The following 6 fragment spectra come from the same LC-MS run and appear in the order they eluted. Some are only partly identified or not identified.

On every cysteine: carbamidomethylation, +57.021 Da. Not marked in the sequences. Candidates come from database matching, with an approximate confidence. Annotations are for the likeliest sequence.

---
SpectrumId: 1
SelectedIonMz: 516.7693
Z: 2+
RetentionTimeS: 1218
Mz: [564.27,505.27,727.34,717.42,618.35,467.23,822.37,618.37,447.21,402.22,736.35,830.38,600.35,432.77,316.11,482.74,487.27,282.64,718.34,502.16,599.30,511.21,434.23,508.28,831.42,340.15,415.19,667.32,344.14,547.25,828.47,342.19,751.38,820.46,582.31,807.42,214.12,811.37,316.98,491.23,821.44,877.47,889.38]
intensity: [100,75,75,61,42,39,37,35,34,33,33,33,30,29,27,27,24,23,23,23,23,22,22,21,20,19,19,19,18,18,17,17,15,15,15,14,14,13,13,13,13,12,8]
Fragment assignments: {"b3": 316.11, "int DEV": 344.14, "b4": 415.19, "y4": 434.23, "y5": 505.27, "b6": 599.30, "y6-H2O": 600.35, "y6": 618.35, "y7": 717.42, "y8-H2O": 828.47}
Putative peptide: ADEVLATASR
Assignment confidence: fairly confident
Monoisotopic mass: 1031.5247 Da
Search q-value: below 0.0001

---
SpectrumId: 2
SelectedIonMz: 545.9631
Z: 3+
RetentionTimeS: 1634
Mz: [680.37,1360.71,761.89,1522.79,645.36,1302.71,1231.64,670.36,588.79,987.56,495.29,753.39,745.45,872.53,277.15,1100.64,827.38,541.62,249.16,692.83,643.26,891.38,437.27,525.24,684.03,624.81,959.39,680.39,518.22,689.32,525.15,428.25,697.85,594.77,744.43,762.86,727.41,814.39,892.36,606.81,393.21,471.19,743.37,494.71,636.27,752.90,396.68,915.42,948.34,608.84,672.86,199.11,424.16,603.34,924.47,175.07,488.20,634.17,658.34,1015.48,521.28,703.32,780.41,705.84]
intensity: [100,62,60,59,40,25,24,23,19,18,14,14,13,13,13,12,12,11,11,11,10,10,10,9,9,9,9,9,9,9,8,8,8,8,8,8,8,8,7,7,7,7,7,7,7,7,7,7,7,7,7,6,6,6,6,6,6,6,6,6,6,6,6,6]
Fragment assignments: {"a2": 249.16, "b2": 277.15, "y7-NH3^2+": 428.25, "b5-H2O": 518.22, "y5": 645.36, "b12-H2O^2+": 658.34, "y12^2+": 680.37, "y6-NH3": 727.41, "y6": 744.43, "y13-H2O^2+": 752.90, "y13-NH3^2+": 753.39, "y13^2+": 761.89, "y7": 872.53, "y8": 987.56, "y9": 1100.64, "y11": 1302.71, "y13": 1522.79}
Putative peptide: IYGSDIDKVNEVRK
Assignment confidence: confident
Monoisotopic mass: 1634.8628 Da
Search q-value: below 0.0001

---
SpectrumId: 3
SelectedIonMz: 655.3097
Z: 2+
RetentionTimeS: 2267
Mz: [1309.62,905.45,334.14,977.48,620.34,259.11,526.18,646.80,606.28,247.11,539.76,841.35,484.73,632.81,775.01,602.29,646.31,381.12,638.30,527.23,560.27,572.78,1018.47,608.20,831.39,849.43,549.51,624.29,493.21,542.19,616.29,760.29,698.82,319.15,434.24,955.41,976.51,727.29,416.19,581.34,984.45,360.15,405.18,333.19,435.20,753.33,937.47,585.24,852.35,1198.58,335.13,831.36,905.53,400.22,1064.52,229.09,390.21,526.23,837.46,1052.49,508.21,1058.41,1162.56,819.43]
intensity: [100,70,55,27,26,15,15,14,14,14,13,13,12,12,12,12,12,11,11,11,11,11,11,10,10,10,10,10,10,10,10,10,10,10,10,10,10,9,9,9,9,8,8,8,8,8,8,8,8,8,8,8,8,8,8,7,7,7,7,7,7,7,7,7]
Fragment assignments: {"y2": 333.19, "b3": 334.14, "b4": 405.18, "y3": 434.24, "y11-H2O^2+": 572.78, "y5": 620.34, "prec-H2O^2+": 646.31, "prec-NH3^2+": 646.80, "b8-NH3": 760.29, "y7-NH3": 831.39, "y8": 905.45, "y11": 1162.56, "prec": 1309.62}
Putative peptide: FGEAGNNSVTWK
Assignment confidence: confident
Monoisotopic mass: 1308.6099 Da
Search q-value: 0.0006

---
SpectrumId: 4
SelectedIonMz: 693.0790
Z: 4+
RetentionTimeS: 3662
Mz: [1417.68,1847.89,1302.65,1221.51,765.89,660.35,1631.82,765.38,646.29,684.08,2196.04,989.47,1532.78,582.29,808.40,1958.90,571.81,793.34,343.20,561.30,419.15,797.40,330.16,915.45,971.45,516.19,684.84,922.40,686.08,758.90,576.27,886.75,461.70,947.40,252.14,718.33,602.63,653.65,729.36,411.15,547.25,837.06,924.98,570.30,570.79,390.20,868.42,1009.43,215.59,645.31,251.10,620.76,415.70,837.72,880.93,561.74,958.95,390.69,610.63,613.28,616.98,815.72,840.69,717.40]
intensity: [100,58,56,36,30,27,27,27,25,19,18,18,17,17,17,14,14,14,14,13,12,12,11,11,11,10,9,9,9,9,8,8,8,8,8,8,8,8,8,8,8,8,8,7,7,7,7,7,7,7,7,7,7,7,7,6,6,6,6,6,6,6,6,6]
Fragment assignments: {"int GTIA": 343.20, "y7-H2O^2+": 390.20, "y7-NH3^2+": 390.69, "y11-H2O^2+": 561.30, "y11^2+": 570.30, "b7-CH4SO": 582.29, "b7": 646.29, "y6": 660.35, "b8-CH4SO": 729.36, "y14^2+": 765.89, "b8": 793.34, "y7": 797.40, "y8": 868.42, "y16^2+": 880.93, "y17-H2O^2+": 915.45, "b9": 922.40, "b10": 1009.43, "b12-H2O": 1221.51, "y12": 1302.65, "y13": 1417.68, "y15": 1631.82, "y17": 1847.89, "y18-H2O": 1958.90}
Putative peptide: IEGAGM(ox)AFESETIDYGTIAHNADGKR
Assignment confidence: fairly confident
Monoisotopic mass: 2768.2712 Da
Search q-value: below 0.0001

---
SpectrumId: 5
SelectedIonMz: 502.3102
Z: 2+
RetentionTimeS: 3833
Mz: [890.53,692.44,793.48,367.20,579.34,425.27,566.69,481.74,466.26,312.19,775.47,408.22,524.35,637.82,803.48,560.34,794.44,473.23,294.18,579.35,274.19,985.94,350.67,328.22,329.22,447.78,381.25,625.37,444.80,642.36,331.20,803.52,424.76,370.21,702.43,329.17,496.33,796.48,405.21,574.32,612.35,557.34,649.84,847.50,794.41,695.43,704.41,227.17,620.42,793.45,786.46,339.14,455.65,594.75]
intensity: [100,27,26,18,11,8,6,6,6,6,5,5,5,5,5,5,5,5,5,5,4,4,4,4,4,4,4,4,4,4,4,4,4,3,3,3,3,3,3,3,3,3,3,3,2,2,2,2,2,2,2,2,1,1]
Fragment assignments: {"b3-H2O": 294.18, "b3": 312.19, "b4": 425.27, "y5": 579.35, "y6": 692.44, "b7": 786.46}
Putative peptide: TPIIFLTAK
Assignment confidence: leaning

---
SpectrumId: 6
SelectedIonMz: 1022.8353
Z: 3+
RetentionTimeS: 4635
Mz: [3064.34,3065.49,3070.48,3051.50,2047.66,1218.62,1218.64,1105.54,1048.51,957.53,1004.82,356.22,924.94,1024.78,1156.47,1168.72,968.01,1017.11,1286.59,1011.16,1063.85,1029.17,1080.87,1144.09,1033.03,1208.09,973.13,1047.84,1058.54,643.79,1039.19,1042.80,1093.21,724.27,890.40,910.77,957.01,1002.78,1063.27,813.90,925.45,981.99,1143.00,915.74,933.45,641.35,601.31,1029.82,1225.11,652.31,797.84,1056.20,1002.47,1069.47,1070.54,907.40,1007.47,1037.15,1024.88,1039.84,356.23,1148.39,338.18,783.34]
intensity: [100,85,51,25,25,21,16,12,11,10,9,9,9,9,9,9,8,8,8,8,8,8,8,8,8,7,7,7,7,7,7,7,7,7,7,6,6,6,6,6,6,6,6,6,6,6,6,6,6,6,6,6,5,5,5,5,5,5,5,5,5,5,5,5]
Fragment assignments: {"y2": 338.18, "b5-H2O": 601.31, "y5": 652.31, "y6": 783.34, "y16^2+": 924.94, "b10": 1105.54, "b22^2+": 1208.09, "b11": 1218.64}
Putative peptide: DRFSIGINAMLPIQQNLSNGNMEANYR
Assignment confidence: tentative

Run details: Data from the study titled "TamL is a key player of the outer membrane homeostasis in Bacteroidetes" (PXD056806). Sampled organism(s): Flavobacterium johnsoniae. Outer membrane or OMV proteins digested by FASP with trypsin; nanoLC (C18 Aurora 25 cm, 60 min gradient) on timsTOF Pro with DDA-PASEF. Sample conditions: medium: CYE medium. Enzymatic digestion was performed using trypsin. Data were collected on timsTOF Pro.